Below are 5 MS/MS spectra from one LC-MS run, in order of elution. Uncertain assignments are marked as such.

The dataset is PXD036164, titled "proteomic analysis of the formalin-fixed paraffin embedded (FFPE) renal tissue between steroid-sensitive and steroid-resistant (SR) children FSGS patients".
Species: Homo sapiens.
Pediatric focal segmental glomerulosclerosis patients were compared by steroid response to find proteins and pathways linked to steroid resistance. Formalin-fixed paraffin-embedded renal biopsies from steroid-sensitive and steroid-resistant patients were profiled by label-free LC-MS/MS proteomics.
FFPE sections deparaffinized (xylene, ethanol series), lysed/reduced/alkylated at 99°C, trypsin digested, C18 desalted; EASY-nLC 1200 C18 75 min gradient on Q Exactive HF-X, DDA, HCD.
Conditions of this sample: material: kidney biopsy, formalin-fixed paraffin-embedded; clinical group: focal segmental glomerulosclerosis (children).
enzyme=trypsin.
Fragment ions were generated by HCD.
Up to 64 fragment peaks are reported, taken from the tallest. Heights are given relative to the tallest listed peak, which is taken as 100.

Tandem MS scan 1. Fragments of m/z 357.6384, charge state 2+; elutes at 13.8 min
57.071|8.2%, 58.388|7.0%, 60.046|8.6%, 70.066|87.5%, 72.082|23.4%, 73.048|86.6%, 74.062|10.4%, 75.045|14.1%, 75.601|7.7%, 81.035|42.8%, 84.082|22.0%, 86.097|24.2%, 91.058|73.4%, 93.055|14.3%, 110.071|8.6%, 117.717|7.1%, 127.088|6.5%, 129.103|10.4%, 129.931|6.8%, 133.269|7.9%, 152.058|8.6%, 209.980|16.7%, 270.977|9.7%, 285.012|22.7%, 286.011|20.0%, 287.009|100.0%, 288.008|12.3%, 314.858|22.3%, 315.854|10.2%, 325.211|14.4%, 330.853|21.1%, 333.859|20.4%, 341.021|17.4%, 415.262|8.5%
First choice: not identified

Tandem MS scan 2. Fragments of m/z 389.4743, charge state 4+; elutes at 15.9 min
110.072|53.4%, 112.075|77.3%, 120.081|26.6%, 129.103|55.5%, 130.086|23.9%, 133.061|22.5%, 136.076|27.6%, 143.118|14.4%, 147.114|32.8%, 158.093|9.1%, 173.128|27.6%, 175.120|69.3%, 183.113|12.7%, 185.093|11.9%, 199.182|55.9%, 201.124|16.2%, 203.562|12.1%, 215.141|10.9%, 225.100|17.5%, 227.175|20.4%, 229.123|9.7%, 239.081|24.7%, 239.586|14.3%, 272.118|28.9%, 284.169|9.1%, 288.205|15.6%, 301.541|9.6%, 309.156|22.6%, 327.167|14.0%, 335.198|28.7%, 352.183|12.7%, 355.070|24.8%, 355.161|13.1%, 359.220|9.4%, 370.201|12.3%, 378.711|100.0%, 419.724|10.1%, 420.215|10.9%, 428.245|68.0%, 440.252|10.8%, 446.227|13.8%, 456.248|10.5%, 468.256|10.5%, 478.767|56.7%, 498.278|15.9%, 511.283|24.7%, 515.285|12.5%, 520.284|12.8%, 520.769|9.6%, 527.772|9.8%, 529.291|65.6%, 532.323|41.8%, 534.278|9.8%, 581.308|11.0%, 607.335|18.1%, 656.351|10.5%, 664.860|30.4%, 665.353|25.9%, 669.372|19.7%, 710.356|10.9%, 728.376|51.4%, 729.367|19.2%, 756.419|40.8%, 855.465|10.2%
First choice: unassigned

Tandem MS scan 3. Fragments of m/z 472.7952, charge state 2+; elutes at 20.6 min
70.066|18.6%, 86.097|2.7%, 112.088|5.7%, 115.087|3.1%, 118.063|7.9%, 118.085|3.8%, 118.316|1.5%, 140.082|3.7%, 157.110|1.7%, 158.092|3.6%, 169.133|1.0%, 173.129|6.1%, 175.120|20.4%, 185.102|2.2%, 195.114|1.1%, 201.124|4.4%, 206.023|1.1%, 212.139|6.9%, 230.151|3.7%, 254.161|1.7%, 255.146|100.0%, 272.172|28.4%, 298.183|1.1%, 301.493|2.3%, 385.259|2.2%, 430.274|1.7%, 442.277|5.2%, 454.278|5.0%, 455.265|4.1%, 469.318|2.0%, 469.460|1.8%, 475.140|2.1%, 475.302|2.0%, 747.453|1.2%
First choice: unassigned

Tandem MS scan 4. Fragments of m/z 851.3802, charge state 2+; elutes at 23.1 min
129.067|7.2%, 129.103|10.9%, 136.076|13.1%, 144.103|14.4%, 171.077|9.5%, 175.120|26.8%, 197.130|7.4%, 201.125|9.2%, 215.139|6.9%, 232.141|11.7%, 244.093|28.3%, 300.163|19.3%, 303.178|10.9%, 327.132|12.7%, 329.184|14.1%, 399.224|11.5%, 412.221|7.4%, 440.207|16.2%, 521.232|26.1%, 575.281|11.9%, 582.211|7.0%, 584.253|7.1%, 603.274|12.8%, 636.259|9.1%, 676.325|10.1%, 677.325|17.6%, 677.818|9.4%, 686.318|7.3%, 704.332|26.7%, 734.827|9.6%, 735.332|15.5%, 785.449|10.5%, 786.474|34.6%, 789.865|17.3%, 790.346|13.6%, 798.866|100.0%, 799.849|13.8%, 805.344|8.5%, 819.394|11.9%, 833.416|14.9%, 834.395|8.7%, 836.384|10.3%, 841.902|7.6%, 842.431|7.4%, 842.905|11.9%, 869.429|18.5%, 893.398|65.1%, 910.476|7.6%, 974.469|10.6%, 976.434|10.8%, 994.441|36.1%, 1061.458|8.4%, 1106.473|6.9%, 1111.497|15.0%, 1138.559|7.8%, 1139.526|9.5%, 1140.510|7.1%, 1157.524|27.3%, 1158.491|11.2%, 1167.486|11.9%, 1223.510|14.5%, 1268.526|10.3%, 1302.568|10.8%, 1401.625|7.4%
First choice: no peptide assigned

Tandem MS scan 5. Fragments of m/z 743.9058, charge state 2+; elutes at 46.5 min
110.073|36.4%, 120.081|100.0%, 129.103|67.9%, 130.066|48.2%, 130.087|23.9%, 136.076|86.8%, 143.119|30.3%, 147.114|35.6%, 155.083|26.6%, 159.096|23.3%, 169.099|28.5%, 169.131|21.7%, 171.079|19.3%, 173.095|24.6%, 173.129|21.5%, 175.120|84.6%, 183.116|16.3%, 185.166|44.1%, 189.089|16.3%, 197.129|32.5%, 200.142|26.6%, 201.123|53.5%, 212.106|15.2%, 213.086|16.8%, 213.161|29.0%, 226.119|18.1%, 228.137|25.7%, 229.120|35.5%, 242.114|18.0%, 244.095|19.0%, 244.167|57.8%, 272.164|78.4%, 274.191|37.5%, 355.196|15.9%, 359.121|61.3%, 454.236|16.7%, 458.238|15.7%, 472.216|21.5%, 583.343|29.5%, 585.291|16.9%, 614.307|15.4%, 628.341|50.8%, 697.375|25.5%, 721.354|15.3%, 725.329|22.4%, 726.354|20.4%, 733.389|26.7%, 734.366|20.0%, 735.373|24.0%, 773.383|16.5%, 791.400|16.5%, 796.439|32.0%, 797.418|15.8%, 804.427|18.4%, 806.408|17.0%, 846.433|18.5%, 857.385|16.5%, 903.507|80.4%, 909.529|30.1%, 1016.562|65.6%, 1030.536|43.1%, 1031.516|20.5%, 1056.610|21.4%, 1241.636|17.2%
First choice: STAGNFLVNPLEPK, probable
PTMs: none; Theoretical neutral mass: 1485.7827 Da; Error: +9.6 ppm; Explained intensity: 25%; Bonds covered: 7 of 13; Protein: SRSF protein kinase 1 (SRPK1, Q96SB4); Residues: 473-486
Marked peaks:
mz,ion
120.081,immonium F
129.103,y1-H2O
130.087,y1-NH3
147.114,y1
171.079,b2-H2O
189.089,b2
242.114,b3-H2O
244.167,y2
355.196,y3-H2O
583.343,y5
697.375,y6
735.373,precursor-NH3^2
773.383,b8-NH3
909.529,y8
1056.610,y9